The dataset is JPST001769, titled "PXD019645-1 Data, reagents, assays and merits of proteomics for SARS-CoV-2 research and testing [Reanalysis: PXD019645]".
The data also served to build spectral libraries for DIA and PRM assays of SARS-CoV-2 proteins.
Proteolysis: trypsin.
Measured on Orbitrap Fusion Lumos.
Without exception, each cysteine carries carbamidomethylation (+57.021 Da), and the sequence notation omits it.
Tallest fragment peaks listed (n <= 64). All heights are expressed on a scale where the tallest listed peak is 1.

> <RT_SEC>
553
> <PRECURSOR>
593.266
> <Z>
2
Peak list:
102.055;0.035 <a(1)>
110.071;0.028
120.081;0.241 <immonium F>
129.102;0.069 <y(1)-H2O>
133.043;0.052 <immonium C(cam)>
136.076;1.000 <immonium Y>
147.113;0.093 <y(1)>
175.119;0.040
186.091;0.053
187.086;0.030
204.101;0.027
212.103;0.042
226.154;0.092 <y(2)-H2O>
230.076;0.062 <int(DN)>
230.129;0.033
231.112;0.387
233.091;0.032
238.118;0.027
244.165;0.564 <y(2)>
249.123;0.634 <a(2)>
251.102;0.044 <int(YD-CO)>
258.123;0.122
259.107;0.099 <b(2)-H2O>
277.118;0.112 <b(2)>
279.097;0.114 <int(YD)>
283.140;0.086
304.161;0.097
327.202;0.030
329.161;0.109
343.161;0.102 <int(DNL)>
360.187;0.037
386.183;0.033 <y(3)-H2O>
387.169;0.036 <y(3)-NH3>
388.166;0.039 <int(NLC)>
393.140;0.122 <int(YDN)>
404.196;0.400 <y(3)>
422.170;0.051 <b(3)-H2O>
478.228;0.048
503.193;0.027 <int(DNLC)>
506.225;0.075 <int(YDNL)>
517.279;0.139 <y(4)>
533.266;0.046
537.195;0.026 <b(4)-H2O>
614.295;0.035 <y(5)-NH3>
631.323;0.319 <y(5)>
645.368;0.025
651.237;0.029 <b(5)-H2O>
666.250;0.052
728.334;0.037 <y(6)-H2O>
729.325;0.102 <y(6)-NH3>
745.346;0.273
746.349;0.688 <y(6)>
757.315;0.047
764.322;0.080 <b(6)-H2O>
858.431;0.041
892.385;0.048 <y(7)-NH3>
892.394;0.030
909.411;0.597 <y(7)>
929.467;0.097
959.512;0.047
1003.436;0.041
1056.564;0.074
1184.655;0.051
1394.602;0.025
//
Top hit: EFYDNLCPK [confident, 99%]
Modifications: only the fixed ones
Calculated mass: 1184.5172 Da
Bond coverage: 7 of 8
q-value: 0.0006
Observed mass: 1184.517 Da